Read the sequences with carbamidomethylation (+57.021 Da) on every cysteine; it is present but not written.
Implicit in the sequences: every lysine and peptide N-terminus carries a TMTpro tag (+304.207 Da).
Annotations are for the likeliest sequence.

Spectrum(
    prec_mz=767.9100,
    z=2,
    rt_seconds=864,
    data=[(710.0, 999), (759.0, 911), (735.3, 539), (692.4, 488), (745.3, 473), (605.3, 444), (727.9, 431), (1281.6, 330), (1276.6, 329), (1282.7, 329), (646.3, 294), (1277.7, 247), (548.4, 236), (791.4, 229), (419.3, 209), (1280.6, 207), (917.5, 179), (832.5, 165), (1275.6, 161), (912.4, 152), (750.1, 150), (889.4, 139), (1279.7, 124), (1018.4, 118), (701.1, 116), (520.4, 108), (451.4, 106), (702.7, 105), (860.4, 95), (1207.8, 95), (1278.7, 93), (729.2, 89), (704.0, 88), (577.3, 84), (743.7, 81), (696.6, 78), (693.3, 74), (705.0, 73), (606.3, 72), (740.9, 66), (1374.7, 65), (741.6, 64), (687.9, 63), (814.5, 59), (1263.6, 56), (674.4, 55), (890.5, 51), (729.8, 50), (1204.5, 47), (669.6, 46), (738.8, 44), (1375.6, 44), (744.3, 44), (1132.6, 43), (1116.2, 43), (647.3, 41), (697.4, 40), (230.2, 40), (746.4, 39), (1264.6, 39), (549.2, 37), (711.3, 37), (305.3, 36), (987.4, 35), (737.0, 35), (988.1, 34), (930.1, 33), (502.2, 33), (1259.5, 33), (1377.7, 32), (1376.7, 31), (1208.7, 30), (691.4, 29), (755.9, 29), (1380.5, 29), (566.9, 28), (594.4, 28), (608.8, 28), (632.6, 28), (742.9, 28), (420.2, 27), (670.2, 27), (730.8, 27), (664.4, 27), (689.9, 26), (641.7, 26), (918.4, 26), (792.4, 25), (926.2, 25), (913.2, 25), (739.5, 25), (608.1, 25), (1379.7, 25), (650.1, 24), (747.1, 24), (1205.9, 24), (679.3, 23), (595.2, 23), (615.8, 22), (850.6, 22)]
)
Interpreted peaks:
419.3: b1
420.2: b1 isotope
451.4: y1
502.2: b2-18
520.4: b2
548.4: y2
577.3: b3
605.3: y3
606.3: y3 isotope
646.3: b4-98
647.3: b4-98 isotope
674.4: y4-18
692.4: y4
693.3: y4 isotope
744.3: b4
745.3: b5-98
746.4: b5-98 isotope
759.0: p-18^2+
791.4: y5
792.4: y5 isotope
832.5: b6-98
860.4: y6-98
889.4: b7-98
890.5: b7-98 isotope
912.4: b6-18
913.2: b6-18 isotope
917.5: y7-98
918.4: y7-98 isotope
987.4: b7
1018.4: y8-98
Leading candidate: NTGS[+79.9663]VSGPK
Posterior probability: 0.99
Formula: C50[13C]14H110N13[15N]4O23P; Calculated mass: 1533.8049 Da; Precursor error: +0.3 ppm; Share of listed intensity explained: 44%; Protein match: Solute carrier family 12 member 1 (Slc12a1, P55014); Residues: 113-121; Neutral mass: 1533.805 Da

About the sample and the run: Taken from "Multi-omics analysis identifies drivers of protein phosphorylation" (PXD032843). Species sampled: Mus musculus. Experimental condition: strain: Collaborative Cross strains (mixed in multiplex); material: kidney; treatment: fasted 6 hours; extract: Fe-NTA phosphopeptide enrichment; multiplexed samples: male and female mice of 58 Collaborative Cross strains plus pooled reference. Enzyme: trypsin. Tandem mass spectra were obtained by CID. Expect fragment mass errors of up to 0.5 m/z.